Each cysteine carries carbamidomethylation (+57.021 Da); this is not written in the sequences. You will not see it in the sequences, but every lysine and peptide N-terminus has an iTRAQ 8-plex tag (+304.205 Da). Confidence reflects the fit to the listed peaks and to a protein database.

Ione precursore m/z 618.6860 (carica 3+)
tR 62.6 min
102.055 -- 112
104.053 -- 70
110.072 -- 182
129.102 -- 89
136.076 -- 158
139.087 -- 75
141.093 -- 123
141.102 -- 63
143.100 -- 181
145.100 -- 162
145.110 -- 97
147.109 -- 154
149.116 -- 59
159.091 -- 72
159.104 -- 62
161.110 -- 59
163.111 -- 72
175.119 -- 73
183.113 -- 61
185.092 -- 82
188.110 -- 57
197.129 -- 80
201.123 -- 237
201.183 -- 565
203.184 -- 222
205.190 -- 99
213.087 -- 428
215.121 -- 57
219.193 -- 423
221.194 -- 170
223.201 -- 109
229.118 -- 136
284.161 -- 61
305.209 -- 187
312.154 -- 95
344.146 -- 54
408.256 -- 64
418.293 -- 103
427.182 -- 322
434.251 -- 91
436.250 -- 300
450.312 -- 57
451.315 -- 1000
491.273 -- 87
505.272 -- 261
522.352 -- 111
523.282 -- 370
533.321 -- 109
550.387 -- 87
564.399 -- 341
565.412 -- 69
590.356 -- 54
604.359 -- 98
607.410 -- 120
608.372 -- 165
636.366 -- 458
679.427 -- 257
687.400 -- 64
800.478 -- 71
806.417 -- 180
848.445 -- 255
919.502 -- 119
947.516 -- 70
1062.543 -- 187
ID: MSLPDVDLDLK
Probability correct: 99%
Elemental formula: C68[13C]14H140N18[15N]2O25S; Calculated monoisotopic mass: 1853.0430 Da; Error: -3.7 ppm; Bond coverage: 9 of 10; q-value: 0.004; Protein match: Neuroblast differentiation-associated protein AHNAK (AHNAK, Q09666); Residues: 1067-1077; Precursor neutral mass: 1853.036 Da; Stretches of unproven order: P4-D5
Annotation:
451.315	y1 +K
564.399	y2 +L
679.427	y3 +D
436.250	b1 +M
523.282	b2 +S
636.366	b3 +L
848.445	b5 +PD
947.516	b6 +V
1062.543	b7 +D
505.272	b2-H2O
408.256	a1
608.372	a3
312.154	int(PDV)
344.146	int(DLD)
427.182	int(PDVD)
104.053	M immonium
305.209	tag ion

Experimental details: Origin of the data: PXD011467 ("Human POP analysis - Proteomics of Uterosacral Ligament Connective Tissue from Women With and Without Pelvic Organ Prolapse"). organism=Homo sapiens. Sample conditions: material: uterosacral ligament connective tissue. Proteins were subjected to digestion with trypsin. The data come from Q Exactive.